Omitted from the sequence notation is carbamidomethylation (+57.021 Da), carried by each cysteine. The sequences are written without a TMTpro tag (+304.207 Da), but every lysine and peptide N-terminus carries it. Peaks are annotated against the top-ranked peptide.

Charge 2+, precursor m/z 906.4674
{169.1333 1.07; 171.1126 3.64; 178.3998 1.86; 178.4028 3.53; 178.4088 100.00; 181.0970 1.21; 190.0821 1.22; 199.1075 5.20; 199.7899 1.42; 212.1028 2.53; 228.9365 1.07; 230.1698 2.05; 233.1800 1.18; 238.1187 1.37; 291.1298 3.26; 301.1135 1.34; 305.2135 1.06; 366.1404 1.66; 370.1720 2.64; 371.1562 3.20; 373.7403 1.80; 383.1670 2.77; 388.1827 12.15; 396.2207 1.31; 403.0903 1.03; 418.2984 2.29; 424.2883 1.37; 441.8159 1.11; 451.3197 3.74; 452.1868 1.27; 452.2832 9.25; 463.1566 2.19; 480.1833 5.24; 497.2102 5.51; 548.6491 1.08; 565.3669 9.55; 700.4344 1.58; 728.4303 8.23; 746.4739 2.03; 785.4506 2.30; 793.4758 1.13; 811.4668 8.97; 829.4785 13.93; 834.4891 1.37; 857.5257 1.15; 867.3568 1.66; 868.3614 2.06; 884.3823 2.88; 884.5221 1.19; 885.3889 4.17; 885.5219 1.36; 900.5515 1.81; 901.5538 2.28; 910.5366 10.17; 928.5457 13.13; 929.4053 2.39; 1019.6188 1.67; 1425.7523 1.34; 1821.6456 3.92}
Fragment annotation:
ion	m/z
y2+	190.0821
y3+	291.1298
whole tag	305.2135
y4-H2O+	370.1720
y4-NH3+	371.1562
int PNGN	383.1670
y4+	388.1827
a1+	424.2883
b1+	452.2832
int PNGNN	497.2102
b2+	565.3669
a3+	700.4344
b3+	728.4303
b4-H2O+	811.4668
b4+	829.4785
y9-NH3+	867.3568
y9+	884.3823
a5+	900.5515
b5-H2O+	910.5366
b5+	928.5457
Sequence: FLYTVPNGNNPTGN
Certainty: almost certain
Modifications: only the fixed ones
Mass error: +1.5 ppm
Matched intensity: 39%
Backbone bonds with an ion: 8 of 13
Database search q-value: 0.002
Species: Homo sapiens
Specificity: one end was not made by the enzyme
Order not shown by the fragments: P6-N10, G13-N14

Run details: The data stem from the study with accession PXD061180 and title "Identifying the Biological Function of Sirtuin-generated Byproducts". Biological source: Homo sapiens. Sample details: strain: HCT116; material: cell lysate; extract: soluble fraction after 48-58 °C heat gradient; multiplexed treatments: water control, O-acetyl-ADP-ribose, ADP-ribose, nicotinamide, NAD, AMP (1 mM each). Proteins were subjected to digestion with trypsin. Instrument and fragmentation method: Orbitrap Fusion Lumos, HCD.